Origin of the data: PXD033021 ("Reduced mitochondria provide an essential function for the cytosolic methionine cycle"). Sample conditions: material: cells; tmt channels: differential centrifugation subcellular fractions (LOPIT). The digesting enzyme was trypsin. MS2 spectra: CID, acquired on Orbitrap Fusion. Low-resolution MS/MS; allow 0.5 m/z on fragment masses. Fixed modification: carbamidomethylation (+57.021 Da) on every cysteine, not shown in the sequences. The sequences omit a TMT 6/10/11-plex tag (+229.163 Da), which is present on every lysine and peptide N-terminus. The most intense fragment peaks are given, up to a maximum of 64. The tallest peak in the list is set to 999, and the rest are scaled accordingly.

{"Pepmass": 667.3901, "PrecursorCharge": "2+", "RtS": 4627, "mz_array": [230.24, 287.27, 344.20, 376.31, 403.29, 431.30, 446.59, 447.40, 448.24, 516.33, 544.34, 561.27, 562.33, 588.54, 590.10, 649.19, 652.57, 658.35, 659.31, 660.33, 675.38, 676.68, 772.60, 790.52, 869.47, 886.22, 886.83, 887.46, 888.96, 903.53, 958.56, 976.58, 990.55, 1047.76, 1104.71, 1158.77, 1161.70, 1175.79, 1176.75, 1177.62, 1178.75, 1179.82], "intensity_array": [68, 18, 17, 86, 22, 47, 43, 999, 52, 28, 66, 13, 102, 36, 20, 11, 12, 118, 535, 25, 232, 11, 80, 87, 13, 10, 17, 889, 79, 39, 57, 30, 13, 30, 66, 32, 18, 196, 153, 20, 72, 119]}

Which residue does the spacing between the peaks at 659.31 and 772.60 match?
Between the peaks lies a gap of 113.29, matching leucine or isoleucine (L/I), for which the residue mass is 113.08.

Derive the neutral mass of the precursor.
The value is 1332.766 Da, the product of (m/z − 1.00728) and 2.

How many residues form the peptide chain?
Its length is 9 residues.

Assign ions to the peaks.
376.31 y1, 447.40 y2, 562.33 y3, 675.38 y4, 790.52 y5, 903.53 y6, 1047.76 y8, 287.27 b1, 344.20 b2, 431.30 b3, 659.31 b5, 772.60 b6, 887.46 b7, 958.56 b8, 869.47 b7-H2O, 403.29 a3, 516.33 a4, 448.24 y2 M+1, 660.33 b5 M+1

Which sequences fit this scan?
  GGSLDIDAK, 99%

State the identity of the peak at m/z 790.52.
What appears at m/z 790.52 is y5, namely the last 5 residues (DIDAK), charge 1+.